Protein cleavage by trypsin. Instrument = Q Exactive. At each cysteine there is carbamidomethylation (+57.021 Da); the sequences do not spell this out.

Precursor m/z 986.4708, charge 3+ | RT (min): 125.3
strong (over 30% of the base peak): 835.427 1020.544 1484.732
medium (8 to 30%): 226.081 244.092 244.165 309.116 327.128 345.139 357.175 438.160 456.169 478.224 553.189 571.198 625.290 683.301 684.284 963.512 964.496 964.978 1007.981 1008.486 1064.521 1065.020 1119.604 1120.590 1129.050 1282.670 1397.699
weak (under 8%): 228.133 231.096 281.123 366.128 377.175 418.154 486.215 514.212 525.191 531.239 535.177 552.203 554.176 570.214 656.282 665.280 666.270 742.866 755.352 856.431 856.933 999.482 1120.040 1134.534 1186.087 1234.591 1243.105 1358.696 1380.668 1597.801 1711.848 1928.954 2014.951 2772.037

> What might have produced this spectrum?
ENTENIEISTDNLSDYVGKPLFTSDR
Confidence in the match: 99%

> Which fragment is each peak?
377.18 y3+; 478.22 y4+; 625.29 y5+; 835.43 y7+; 963.51 y8+; 1020.54 y9+; 1119.60 y10+; 1282.67 y11+; 1397.70 y12+; 1484.73 y13+; 742.87 y13++; 1597.80 y14+; 1711.85 y15+; 856.43 y15++; 2014.95 y18+; 1007.98 y18++; 1064.52 y19++; 1129.05 y20++; 244.09 b2+; 345.14 b3+; 1380.67 y12-NH3+; 999.48 y18-NH3++; 1120.04 y20-H2O++; 226.08 b2-H2O+; 327.13 b3-H2O+; 456.17 b4-H2O+; 570.21 b5-H2O+; 571.20 b5-NH3+; 683.30 b6-H2O+; 684.28 b6-NH3+; 228.13 internal NI; 231.10 internal TE; 357.18 internal ENI; 366.13 internal SDY; 418.15 internal STDN; 486.22 internal ENIE; 1008.49 y18++ 13C; 1065.02 y19++ 13C

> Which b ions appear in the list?
b2 and b3.

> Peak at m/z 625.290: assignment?
The peak at m/z 625.290 is y5+: the last 5 residues (FTSDR), charge 1+.